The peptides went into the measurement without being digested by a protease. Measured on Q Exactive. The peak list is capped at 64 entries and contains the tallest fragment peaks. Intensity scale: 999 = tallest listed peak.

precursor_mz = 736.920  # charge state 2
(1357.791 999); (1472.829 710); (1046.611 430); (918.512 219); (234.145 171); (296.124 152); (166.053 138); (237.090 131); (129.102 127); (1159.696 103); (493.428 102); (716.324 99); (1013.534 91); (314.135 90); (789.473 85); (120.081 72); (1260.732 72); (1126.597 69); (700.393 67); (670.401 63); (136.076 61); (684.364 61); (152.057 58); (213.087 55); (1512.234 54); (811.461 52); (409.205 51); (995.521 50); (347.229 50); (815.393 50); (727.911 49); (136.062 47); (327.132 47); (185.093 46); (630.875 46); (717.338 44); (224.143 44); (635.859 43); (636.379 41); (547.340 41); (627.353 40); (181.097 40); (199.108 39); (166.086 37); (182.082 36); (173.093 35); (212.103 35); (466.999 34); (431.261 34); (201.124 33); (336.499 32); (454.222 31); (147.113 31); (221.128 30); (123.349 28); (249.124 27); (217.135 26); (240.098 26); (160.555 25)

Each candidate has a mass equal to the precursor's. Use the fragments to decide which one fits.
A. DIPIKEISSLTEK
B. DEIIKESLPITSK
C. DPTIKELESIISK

Chosen: C (DPTIKELESIISK). Matches (b and y ions) = 2 for A, 3 for B and 15 for C.

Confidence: very high
Interpreted peaks:
y12	1357.791
parent	1472.829
y9	1046.611
y8	918.512
y2	234.145
b3-H2O	296.124
y1-H2O	129.102
y10	1159.696
b3	314.135
y7	789.473
y11	1260.732
b10	1126.597
y12-H2O^2+	670.401
b6	684.364
b2	213.087
b4-H2O	409.205
y3	347.229
parent-H2O^2+	727.911
a2	185.093
y11^2+	630.875
y5	547.340
internal PT-H2O	181.097
internal PT	199.108
internal SI	201.124
y1	147.113